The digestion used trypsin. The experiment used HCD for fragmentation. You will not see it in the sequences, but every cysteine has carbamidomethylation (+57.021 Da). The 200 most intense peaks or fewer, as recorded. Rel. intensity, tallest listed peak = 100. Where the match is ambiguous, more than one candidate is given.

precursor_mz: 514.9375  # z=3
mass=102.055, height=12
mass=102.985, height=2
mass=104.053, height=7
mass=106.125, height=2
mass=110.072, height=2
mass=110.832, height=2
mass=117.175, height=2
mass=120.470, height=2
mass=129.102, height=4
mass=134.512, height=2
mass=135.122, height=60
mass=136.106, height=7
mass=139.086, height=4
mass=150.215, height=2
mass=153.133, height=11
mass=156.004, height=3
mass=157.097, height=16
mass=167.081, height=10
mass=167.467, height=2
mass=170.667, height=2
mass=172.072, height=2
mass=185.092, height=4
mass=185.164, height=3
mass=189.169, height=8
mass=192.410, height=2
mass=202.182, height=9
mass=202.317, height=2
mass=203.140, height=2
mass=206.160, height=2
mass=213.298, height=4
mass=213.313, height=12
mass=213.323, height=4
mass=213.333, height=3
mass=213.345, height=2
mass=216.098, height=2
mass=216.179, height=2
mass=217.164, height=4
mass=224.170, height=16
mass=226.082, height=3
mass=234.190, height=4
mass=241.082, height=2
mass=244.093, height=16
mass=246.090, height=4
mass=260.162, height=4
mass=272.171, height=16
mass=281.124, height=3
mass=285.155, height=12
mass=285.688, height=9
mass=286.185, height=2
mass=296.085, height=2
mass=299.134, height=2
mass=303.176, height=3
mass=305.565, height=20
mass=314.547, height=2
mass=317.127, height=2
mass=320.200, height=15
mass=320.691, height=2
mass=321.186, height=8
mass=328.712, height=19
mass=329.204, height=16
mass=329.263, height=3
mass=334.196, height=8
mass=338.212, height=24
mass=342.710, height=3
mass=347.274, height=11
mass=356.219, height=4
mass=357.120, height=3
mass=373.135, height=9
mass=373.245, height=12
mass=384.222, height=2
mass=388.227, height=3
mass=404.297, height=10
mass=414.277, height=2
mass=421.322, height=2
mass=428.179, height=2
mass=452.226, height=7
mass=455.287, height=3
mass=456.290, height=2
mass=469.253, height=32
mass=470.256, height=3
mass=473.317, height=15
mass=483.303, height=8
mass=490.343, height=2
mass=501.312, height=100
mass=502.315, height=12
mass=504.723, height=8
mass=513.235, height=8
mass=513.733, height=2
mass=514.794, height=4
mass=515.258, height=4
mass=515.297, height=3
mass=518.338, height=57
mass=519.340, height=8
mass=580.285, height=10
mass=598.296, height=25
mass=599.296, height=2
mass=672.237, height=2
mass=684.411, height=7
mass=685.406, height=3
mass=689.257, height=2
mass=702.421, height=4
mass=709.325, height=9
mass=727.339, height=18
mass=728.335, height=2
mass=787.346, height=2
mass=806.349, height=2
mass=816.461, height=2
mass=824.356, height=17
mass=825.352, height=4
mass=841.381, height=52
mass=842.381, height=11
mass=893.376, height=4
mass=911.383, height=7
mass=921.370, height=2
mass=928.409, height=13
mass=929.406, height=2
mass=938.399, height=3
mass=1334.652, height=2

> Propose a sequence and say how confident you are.
K(+6)VLGNPSNEEMNAK(+6) - 0.99

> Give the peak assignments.
imm(E) (102.055), imm(M) (104.053), y1-H2O (135.122), y1-NH3 (136.106), y1 (153.133), int(PS-CO) (157.097), int(PS-H2O) (167.081), int(GN) (172.072), int(PS) (185.092), y2-H2O (206.160), int(NE-CO) (216.098), b2-H2O (216.179), b2-NH3 (217.164), y2 (224.170), int(NE-H2O) (226.082), b2 (234.190), int(NE) (244.093), int(MN) (246.090), int(NPS-H2O) (281.124), int(LGN) (285.155), int(NPS) (299.134), int(MNA) (317.127), y3-H2O (320.200), y3-NH3 (321.186), b3-H2O (329.263), y3 (338.212), b7-H2O++ (342.710), b3 (347.274), int(NEE) (373.135), int(VLGN) (384.222), b4 (404.297), int(PSNE) (428.179), y4-NH3 (452.226), y4 (469.253), y4 13C (470.256), a5 (490.343), b5-NH3 (501.312), b5-NH3 13C (502.315), y9-NH3++ (504.723), y9++ (513.235), y9++ 13C (513.733), b5 (518.338), b5 13C (519.340), y5-H2O (580.285), y5 (598.296), y5 13C (599.296), b7-H2O (684.411), b7 (702.421), y6-H2O (709.325), y6 (727.339), y6 13C (728.335), b8 (816.461), y7-NH3 (824.356), y7-NH3 13C (825.352), y7 (841.381), y7 13C (842.381), y8-NH3 (911.383), y8 (928.409), y8 13C (929.406)